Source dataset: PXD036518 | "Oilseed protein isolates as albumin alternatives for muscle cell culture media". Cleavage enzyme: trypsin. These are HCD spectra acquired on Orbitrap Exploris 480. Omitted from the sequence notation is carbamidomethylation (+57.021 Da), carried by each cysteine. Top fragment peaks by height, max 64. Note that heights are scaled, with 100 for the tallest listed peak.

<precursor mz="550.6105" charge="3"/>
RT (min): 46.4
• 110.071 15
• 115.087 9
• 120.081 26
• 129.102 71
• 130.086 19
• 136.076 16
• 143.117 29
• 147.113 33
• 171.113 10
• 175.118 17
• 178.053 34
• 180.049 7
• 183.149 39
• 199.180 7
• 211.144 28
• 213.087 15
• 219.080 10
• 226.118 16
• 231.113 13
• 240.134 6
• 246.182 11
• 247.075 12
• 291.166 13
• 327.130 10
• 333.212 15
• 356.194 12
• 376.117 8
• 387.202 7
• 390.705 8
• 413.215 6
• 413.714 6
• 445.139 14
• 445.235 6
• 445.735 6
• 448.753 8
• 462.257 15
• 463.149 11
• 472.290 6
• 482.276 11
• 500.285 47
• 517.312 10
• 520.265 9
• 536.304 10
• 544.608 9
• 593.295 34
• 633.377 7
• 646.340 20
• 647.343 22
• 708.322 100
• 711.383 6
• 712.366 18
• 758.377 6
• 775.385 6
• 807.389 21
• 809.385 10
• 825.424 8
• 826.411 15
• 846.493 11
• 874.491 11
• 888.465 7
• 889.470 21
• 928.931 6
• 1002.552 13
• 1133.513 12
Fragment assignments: 120.081 is immonium F | 129.102 is y1-18 | 130.086 is y1-17 | 147.113 is y1 | 183.149 is int LP-28 | 211.144 is int LP | 213.087 is int PD | 219.080 is int DM-28 | 246.182 is y2 | 247.075 is int DM | 327.130 is int PDN | 333.212 is y3 | 356.194 is b6-18^2 | 376.117 is int DME | 387.202 is b3-17 | 413.215 is b7-18^2 | 462.257 is y4 | 463.149 is int DMES | 500.285 is b4-17 | 517.312 is b4 | 520.265 is b9-18^2 | 544.608 is precursor-18^3 | 593.295 is y5 | 708.322 is y6 | 711.383 is b6-18 | 712.366 is b6-17 | 807.389 is y7 | 825.424 is b7-18 | 826.411 is b7-17 | 1133.513 is y10
Likeliest peptide: QFKLPDNVDMESVK, 99%
Modified residues: none
Calculated monoisotopic mass: 1648.8131 Da
Bonds covered: 8 of 13
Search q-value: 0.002
Residues the ladder does not order: Q1-L4, P5-N7